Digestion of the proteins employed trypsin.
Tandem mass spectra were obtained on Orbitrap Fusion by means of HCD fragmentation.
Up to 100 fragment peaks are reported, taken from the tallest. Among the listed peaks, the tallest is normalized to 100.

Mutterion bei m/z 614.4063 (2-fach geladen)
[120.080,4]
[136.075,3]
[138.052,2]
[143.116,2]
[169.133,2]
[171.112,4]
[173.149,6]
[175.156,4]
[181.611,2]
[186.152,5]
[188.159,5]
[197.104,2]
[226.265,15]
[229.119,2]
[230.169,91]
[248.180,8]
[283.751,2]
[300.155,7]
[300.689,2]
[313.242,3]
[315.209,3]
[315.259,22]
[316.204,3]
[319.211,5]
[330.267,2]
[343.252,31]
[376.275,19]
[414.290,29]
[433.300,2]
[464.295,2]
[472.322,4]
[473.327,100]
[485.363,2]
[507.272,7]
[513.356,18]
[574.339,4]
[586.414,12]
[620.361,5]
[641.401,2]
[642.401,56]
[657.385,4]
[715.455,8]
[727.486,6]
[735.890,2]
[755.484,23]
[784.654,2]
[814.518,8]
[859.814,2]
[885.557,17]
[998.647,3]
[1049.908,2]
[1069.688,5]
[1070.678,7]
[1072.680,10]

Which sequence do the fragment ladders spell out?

Since the precursor at m/z 614.4063 has charge 2+, its neutral mass is 1226.798 Da.

The y series goes from the C-terminus, and its starting value is water plus a proton (19.018):
y1 376.275: +357.257 = K(+229.16)
y2 473.327: +97.052 = P
y3 586.414: +113.087 = L/I
y4 715.455: +129.041 = E
y5 814.518: +99.063 = V
y6 885.557: +71.039 = A
Gap between the last y ion and the whole peptide (MH+): 342.25 = L/I with the terminal +229.16

Beginning at a proton (1.007), read the b ions from the N-terminus:
b1 343.252: +342.245 = L/I with the terminal +229.16
b2 414.290: +71.038 = A
b3 513.356: +99.066 = V
b4 642.401: +129.045 = E
b5 755.484: +113.083 = L/I
Taking water and the last b ion from MH+ leaves 454.31 = a gap that fits K(+229.16) + P (order open)

Peptide match (tmt)-IAVEIPK(tmt); calc. mass 1226.800 Da. The ladders do not distinguish L from I.

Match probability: 0.99
Peak identities: internal AV-CO (143.116), internal AV (171.112), internal VE (229.119), whole tag (230.169), internal AVE (300.155), a1+ (315.259), b1+ (343.252), y1+ (376.275), b2+ (414.290), y2+ (473.327), a3+ (485.363), b3+ (513.356), y3+ (586.414), b4+ (642.401), y4+ (715.455), a5+ (727.486), b5+ (755.484), y5+ (814.518), y6+ (885.557)